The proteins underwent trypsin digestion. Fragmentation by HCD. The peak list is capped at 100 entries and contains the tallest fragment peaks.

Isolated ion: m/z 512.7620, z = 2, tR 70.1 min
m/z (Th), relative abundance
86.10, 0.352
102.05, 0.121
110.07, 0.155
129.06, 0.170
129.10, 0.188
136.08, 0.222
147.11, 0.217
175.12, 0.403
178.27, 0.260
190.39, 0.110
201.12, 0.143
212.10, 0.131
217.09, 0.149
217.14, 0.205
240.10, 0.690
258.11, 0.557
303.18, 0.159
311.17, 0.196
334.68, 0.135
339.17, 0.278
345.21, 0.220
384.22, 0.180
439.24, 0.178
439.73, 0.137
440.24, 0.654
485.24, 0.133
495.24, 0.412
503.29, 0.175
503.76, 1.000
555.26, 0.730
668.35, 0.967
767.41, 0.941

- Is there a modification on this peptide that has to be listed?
  No, nothing to report.

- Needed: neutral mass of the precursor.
  Neutral mass = 2 × (m/z − 1.00728) = 1023.509 Da.

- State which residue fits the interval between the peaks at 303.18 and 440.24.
  They sit 137.06 apart, and that matches histidine (H) (residue mass 137.06).

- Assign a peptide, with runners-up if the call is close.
  EQVLDHQR, confident

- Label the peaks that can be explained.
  {"prec-H2O++": 503.76, "y5": 668.35, "y6": 767.41, "y4": 555.26, "b2-H2O": 240.10, "y3": 440.24, "b2": 258.11, "y1": 175.12, "Imm-L/I": 86.10, "b3-H2O": 339.17, "y6++": 384.22, "y7-H2O++": 439.24, "y2": 303.18, "Imm-H": 110.07, "y7-NH3++": 439.73, "y5++": 334.68, "a1": 102.05}

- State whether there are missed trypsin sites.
  No.

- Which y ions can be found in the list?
  y1, y2, y3, y4, y5 and y6.

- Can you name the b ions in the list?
  b2.